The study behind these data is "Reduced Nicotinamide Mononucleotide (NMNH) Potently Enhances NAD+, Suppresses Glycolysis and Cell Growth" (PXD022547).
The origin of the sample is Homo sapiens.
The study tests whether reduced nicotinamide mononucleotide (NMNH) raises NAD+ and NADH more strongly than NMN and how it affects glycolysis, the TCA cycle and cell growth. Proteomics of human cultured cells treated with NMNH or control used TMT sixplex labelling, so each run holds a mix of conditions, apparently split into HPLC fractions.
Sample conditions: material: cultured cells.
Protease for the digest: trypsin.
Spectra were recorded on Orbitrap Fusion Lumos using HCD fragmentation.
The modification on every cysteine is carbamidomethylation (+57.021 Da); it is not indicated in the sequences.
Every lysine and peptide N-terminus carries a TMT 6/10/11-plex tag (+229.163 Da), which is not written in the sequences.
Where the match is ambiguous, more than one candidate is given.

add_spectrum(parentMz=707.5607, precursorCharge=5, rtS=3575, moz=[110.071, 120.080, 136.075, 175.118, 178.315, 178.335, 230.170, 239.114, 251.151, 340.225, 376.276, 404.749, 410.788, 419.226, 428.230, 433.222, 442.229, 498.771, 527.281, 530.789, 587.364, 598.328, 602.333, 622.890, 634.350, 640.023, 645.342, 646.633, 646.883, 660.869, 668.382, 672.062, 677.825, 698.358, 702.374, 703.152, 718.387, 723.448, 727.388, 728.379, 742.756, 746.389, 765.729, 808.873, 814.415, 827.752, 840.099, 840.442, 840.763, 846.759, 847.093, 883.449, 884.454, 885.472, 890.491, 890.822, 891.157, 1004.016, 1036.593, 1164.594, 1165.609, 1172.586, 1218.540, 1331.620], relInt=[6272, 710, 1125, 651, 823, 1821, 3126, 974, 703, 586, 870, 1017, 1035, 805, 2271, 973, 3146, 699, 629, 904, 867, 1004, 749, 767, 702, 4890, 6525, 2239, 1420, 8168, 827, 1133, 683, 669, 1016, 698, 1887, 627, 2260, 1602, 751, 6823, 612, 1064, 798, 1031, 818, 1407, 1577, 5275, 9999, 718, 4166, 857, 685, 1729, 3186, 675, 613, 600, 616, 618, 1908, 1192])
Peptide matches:
1) ATAGDTHLGGEDFDNRLVN[+0.9840]HFVEEFKR (prob. 80%)
2) ATAGDTHLGGEDFDN[+0.9840]RLVNHFVEEFKR (prob. 15%)
The fragments leave the site open.
Protein match: Heat shock 70 kDa protein 1A (HSPA1A, P0DMV8)
Peak assignments for the first candidate:
y19(3+)+i: 847.093
y8(2+): 660.869
b6: 746.389
b5: 645.342
imm(H): 110.071
y19(3+): 846.759
y13(3+): 640.023
y20(3+): 884.454
b7(2+): 442.229
intact tag: 230.170
y15(3+): 727.388
y9(2+): 718.387
b6-18: 728.379
b14(2+): 808.873
y18(3+): 827.752
y4(2+): 404.749
TH internal: 239.114
b7-18(2+): 433.222
b7: 883.449
imm(F): 120.080
HL internal: 251.151
b8(2+): 498.771
b12(2+): 677.825
y1: 175.118
b9(2+): 527.281
y6: 1036.593
y16(3+): 765.729
y3(2+): 340.225